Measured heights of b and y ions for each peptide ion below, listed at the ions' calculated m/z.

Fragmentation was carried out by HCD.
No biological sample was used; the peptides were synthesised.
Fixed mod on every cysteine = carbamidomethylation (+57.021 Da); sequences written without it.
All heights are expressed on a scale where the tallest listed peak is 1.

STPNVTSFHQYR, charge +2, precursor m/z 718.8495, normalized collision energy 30
```
175.119:0.045 [y1]
189.087:0.044 [b2]
338.182:0.038 [y2]
400.183:0.009 [b4]
419.204:0.006 [y6++]
466.241:0.057 [y3]
469.728:0.025 [y7++]
499.251:0.029 [b5]
519.262:0.045 [y8++]
576.283:0.055 [y9++]
603.300:0.096 [y4]
624.810:1.000 [y10++]
675.333:0.037 [y11++]
750.368:0.081 [y5]
837.400:0.178 [y6]
938.448:0.413 [y7]
971.458:0.007 [b9]
1037.516:0.141 [y8]
1099.517:0.007 [b10]
1151.559:0.089 [y9]
1248.612:0.131 [y10]
```

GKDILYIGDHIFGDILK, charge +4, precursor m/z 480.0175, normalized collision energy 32
```
147.113:0.483 [y1]
186.124:0.184 [b2]
187.144:0.016 [y3++]
260.197:0.295 [y2]
264.163:0.013 [b5++]
301.151:0.335 [b3]
373.281:0.182 [y3]
409.896:0.012 [y11+++]
414.235:0.666 [b4]
471.774:0.370 [y8++]
488.308:0.023 [y4]
527.319:0.454 [b5]
529.287:0.090 [y9++]
545.329:0.201 [y5]
557.798:1.000 [y10++]
614.340:0.711 [y11++]
690.382:0.369 [b6]
692.398:0.614 [y6]
695.872:0.259 [y12++]
805.482:0.293 [y7]
942.541:0.065 [y8]
1114.589:0.124 [y10]
```

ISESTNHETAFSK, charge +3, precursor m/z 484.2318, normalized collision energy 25
```
147.113:0.030 [y1]
201.123:0.096 [b2]
234.145:0.026 [y2]
381.213:0.014 [y3]
410.203:0.015 [y7++]
517.749:0.017 [y9++]
518.246:0.021 [b5]
561.265:0.146 [y10++]
625.786:0.348 [y11++]
669.302:1.000 [y12++]
682.341:0.019 [y6]
```

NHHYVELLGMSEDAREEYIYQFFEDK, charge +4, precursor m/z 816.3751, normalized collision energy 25
```
147.113:0.055 [y1]
252.109:0.044 [b2]
262.140:0.083 [y2]
326.154:0.063 [b5++]
389.168:0.057 [b3]
390.675:0.351 [b6++]
391.182:0.230 [y3]
447.217:1.000 [b7++]
488.724:0.088 [y7++]
503.759:0.497 [b8++]
532.270:0.545 [b9++]
538.251:0.081 [y4]
545.266:0.025 [y8++]
552.231:0.055 [b4]
597.790:0.075 [b10++]
641.306:0.070 [b11++]
651.300:0.085 [b5]
670.971:0.023 [b17+++]
763.341:0.033 [b13++]
780.342:0.332 [b6]
790.691:0.035 [y19+++]
813.378:0.169 [y6]
869.410:0.106 [y13++]
893.426:0.426 [b7]
926.923:0.065 [y14++]
976.441:0.253 [y7]
991.444:0.133 [y15++]
1005.952:0.123 [b17++]
1034.960:0.384 [y16++]
1063.532:0.097 [b9]
1087.484:0.156 [b18++]
1089.525:0.060 [y8]
1100.481:0.123 [y17++]
1128.991:0.782 [y18++]
1144.026:0.129 [b19++]
1185.533:0.103 [y19++]
```